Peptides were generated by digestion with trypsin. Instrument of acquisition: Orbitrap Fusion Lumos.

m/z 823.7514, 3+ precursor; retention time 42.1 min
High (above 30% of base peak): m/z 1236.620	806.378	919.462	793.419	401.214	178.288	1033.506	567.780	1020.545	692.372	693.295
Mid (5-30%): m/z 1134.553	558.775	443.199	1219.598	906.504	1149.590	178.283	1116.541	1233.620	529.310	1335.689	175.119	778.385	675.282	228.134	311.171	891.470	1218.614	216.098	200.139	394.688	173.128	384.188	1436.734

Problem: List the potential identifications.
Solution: RGNDYSILNTVSENLTYKPER - very strong

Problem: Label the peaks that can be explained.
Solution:
y10 1236.620
b7 806.378
b8 919.462
y6 793.419
y3 401.214
b9 1033.506
b10²⁺ 567.780
y8 1020.545
y5 692.372
b6 693.295
b10 1134.553
b10-H2O²⁺ 558.775
b4 443.199
y10-NH3 1219.598
y7 906.504
y9 1149.590
b10-H2O 1116.541
b11 1233.620
y4 529.310
y11 1335.689
y1 175.119
a7 778.385
b6-H2O 675.282
internal LN 228.134
a8 891.470
y10-H2O 1218.614
internal NT 216.098
internal LN-CO 200.139
b7-H2O²⁺ 394.688
y3-NH3 384.188
y12 1436.734

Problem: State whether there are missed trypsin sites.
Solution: After R1; 1 in total.